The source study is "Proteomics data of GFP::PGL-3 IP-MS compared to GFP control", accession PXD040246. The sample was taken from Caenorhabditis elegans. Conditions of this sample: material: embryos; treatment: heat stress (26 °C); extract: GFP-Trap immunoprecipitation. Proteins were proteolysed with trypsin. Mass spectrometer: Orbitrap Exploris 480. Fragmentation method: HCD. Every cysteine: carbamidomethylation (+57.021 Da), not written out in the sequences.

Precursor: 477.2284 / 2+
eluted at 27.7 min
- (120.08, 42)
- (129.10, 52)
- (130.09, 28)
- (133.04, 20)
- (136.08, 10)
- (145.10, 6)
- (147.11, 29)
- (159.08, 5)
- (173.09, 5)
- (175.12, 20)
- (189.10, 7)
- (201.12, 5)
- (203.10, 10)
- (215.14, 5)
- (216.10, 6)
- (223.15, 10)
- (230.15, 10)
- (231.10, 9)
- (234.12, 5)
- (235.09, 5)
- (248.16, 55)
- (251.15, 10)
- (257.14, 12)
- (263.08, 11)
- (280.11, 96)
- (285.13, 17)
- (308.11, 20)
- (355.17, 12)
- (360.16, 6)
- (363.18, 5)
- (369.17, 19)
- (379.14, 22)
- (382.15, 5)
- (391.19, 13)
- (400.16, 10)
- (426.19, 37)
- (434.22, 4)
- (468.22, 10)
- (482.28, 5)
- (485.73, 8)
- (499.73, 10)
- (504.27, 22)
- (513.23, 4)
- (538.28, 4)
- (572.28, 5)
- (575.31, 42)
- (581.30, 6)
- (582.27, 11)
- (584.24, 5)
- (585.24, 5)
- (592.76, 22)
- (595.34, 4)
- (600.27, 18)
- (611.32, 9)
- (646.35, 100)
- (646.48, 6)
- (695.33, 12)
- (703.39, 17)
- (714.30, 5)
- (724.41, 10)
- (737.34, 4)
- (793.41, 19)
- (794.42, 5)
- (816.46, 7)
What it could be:
* CFAALTDR - 99%
Mods: only the fixed ones; Calculated monoisotopic mass: 952.4437 Da; Cleavages seen: 5 of 7; Neutral mass: 952.442 Da
Annotation: 120.08 [imm(F)] | 133.04 [a1] | 175.12 [y1] | 215.14 [internal LT] | 280.11 [a2] | 308.11 [b2] | 379.14 [b3] | 391.19 [y3] | 468.22 [parent-H2O 2+] | 504.27 [y4] | 575.31 [y5] | 646.35 [y6]